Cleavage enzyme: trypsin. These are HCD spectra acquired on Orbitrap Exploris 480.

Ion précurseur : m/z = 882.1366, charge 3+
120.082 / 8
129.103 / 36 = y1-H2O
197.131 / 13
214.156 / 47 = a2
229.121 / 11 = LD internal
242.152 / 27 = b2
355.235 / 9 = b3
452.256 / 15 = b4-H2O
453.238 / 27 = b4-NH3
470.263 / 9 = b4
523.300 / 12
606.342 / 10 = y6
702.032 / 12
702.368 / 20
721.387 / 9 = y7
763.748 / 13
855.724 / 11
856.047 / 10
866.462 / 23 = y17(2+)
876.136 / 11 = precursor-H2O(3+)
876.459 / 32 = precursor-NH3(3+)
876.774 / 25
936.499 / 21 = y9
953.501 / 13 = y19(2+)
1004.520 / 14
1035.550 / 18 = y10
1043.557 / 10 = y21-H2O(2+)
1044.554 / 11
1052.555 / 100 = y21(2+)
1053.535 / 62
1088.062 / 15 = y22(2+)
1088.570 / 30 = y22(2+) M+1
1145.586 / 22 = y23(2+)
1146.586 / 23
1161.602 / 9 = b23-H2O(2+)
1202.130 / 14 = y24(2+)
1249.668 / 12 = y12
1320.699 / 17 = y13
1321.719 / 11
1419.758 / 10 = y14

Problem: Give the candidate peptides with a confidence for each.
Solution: QILDAPTSSPSQVADVVSKDTSLSAK, 99%